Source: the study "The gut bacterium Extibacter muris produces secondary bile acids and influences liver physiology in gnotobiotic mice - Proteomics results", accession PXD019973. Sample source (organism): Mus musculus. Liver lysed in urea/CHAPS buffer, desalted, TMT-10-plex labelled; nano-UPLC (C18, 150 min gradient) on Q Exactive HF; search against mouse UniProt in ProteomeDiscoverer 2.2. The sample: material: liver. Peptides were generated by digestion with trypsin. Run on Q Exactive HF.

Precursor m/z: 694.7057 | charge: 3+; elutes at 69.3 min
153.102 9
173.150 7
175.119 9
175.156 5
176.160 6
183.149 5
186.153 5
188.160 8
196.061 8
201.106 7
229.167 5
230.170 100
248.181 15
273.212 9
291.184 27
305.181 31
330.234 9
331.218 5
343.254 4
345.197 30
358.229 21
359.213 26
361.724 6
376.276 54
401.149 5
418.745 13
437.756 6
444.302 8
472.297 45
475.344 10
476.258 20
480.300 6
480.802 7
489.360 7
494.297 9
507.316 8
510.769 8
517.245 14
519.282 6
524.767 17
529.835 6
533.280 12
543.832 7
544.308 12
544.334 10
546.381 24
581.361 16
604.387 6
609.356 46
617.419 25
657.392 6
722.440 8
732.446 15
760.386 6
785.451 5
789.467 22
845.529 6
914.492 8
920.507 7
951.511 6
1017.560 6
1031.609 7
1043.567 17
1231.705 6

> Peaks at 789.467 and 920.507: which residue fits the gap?
The residue matching the gap of 131.040 is methionine (M), residue mass 131.040.

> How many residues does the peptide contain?
Its length is 15 residues.

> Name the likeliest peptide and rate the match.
{"(tmt)-ELHLNDNPMGDAGLK(tmt)": 0.99}

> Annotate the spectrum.
- 376.276: y1 +K(tmt)
- 489.360: y2 +L
- 546.381: y3 +G
- 617.419: y4 +A
- 732.446: y5 +D
- 789.467: y6 +G
- 920.507: y7 +M
- 1017.560: y8 +P
- 359.213: b1 +(tmt)-E
- 472.297: b2 +L
- 609.356: b3 +H
- 305.181: b3^2
- 722.440: b4 +L
- 361.724: b4^2
- 418.745: b5^2 +N
- 951.511: b6 +D
- 476.258: b6^2
- 533.280: b7^2 +N
- 524.767: b7-NH3^2
- 331.218: a1
- 444.302: a2
- 581.361: a3
- 401.149: internal PMGD
- 230.170: cleaved tag
Apparently also in the isolation window: (tmt)-QWLQEVK(tmt) (2+), giving y2 475.344, b2 544.308, y3 604.387, b3 657.392, b4 785.451, y5 845.529, b5 914.492, y6 1031.609